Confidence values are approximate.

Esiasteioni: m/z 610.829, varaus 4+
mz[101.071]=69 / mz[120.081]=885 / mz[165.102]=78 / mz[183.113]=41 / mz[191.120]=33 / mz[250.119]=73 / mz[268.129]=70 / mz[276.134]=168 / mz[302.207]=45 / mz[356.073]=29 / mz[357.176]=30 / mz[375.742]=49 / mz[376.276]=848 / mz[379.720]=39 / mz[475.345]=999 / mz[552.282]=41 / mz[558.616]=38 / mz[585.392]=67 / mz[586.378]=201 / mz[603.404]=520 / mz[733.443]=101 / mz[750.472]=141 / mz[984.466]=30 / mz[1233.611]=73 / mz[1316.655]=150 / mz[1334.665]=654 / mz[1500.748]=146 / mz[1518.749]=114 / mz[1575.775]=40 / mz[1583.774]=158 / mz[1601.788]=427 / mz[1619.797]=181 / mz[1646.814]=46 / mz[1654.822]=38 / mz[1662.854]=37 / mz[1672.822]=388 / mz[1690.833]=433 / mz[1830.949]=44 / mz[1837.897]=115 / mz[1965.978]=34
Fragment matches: 101.071 (imm Q), 120.081 (imm F), 276.134 (internal FQ), 302.207 (y3^2), 357.176 (internal PSTA), 375.742 (y4^2), 376.276 (y1), 475.345 (y2), 585.392 (y3-18), 586.378 (y3-17), 603.404 (y3), 733.443 (y4-17), 750.472 (y4), 1233.611 (b8), 1316.655 (b9-18), 1334.665 (b9), 1500.748 (b11-18), 1518.749 (b11), 1601.788 (b12-18), 1619.797 (b12), 1672.822 (b13-18), 1690.833 (b13), 1837.897 (b14), 1965.978 (b15)
Possible peptides:
1. YVHK[+229.1629]DETMTPSTAFQVK[+229.1629] - near certain
Backbone bonds with an ion: 8 of 16
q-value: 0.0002
Taxon: Mus musculus
Order taken from the database: Y1-M8, P10-S11

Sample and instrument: Taxon: Mus musculus. Sample details: material: brain myelin; mixed conditions: wild type and FA2H knockout at 6, 13 and 17 months. Proteins were subjected to digestion with trypsin. Source instrument: LTQ Orbitrap Velos. Multiply charged fragments may be listed at their singly charged m/z, since the data were charge-deconvoluted.